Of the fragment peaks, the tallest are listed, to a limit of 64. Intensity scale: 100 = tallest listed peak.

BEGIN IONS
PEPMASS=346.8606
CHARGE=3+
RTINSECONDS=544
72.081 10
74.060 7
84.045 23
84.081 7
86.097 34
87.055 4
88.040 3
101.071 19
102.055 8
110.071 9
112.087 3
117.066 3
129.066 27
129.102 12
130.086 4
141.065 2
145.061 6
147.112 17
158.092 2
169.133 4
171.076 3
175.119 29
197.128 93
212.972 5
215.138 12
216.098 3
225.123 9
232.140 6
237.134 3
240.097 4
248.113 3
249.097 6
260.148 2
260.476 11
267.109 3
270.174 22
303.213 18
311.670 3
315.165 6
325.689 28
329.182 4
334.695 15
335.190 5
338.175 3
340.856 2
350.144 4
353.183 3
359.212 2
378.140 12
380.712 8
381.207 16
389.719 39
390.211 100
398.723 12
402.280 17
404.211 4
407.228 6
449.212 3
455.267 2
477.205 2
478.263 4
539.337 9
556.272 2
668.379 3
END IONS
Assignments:
m/z 175.119: y1
m/z 303.213: y2
m/z 402.280: y3
m/z 539.337: y4
m/z 270.174: y4++
m/z 668.379: y5
m/z 334.695: y5++
m/z 398.723: y6++
m/z 455.267: y7++
m/z 158.092: y1-NH3
m/z 325.689: y5-H2O++
m/z 389.719: y6-H2O++
m/z 390.211: y6-NH3++
m/z 225.123: b2-H2O
m/z 353.183: b3-H2O
m/z 102.055: a1
m/z 215.138: a2
m/z 340.856: precursor-H2O+++
m/z 237.134: int. HV
m/z 249.097: int. EH-H2O
m/z 267.109: int. EH
m/z 72.081: imm V
m/z 84.045: imm E-H2O
m/z 84.081: imm K-NH3
m/z 86.097: imm L/I
m/z 101.071: imm Q
m/z 110.071: imm H
m/z 112.087: imm R-NH3
ID: EIQEHVKR
Probability: 50%
Also possible: ELQEHVKR, 50%

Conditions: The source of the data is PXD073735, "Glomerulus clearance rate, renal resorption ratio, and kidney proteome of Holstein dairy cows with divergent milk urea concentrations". The sample is from Bos taurus. Sample conditions: strain: German Holstein; material: kidney cortex and medulla; medium: total mixed ration, 15% crude protein. Peptides were generated by digestion with trypsin. Instrument | Q Exactive HF.